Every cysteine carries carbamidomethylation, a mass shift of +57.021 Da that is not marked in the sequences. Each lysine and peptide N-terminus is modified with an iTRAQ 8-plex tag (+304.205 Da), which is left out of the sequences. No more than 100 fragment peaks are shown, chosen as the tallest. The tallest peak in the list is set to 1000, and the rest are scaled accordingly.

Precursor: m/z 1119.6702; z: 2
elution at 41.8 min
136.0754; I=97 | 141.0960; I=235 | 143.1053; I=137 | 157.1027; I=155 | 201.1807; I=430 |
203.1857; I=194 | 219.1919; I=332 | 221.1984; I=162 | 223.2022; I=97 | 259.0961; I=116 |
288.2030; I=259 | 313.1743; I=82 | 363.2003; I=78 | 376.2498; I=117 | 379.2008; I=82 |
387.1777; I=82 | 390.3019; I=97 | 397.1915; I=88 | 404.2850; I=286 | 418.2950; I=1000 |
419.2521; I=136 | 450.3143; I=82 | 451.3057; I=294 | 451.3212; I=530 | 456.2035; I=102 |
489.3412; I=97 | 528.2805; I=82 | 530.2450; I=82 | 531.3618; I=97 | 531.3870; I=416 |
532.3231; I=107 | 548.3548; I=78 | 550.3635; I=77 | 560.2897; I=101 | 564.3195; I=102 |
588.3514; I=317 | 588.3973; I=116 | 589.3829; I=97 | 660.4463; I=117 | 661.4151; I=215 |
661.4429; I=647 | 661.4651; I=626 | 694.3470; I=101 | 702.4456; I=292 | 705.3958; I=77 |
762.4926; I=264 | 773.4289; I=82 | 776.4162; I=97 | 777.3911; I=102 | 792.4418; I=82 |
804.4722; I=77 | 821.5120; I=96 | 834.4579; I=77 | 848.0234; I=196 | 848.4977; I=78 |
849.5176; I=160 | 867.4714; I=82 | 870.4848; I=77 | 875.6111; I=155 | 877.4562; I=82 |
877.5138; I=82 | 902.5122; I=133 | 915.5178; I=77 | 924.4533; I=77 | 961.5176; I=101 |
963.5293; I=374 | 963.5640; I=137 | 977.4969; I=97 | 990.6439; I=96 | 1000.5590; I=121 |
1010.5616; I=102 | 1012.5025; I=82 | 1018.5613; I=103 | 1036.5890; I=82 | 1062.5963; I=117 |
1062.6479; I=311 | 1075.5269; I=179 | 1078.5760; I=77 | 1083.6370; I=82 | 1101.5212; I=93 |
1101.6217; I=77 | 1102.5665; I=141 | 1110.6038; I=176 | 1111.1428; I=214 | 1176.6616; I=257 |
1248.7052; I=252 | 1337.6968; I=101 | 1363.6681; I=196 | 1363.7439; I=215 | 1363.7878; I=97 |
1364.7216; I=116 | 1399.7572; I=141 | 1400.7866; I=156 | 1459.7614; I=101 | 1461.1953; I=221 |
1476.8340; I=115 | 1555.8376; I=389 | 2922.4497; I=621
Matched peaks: 451.3212 = y1 +K, 661.4651 = y3 +PI, 762.4926 = y4 +T, 1176.6616 = y8, 418.2950 = b1 +L, 531.3870 = b2 +I, 588.3973 = b3 +G, 702.4456 = b4 +N, 849.5176 = b5 +F, 963.5640 = b6 +N, 1248.7052 = b9 +VAD, 1459.7614 = b11-NH3, 390.3019 = a1, 1111.1428 = p-NH3++
Hits:
1) LIGNFNVADDITPIK | secure
Modified residues: only the fixed ones; Formula: C88[13C]14H168N24[15N]2O29; Precursor mass error: +16.9 ppm; Intensity explained: 26%; Bond coverage: 11 of 14; Observed mass: 2237.326 Da; Order taken from the database: A8-D9, D10-I11, P13-I14

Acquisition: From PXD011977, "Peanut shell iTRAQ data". The specimen is from Arachis hypogaea. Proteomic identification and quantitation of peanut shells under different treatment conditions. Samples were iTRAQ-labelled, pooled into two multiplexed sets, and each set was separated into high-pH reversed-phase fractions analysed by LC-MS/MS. The sample: run type: fraction series; material: shell; extract: high-pH reversed-phase peptide fraction; itraq channels: mixed treatment conditions. Digest: trypsin. The experiment used TripleTOF 5600 as its mass spectrometer.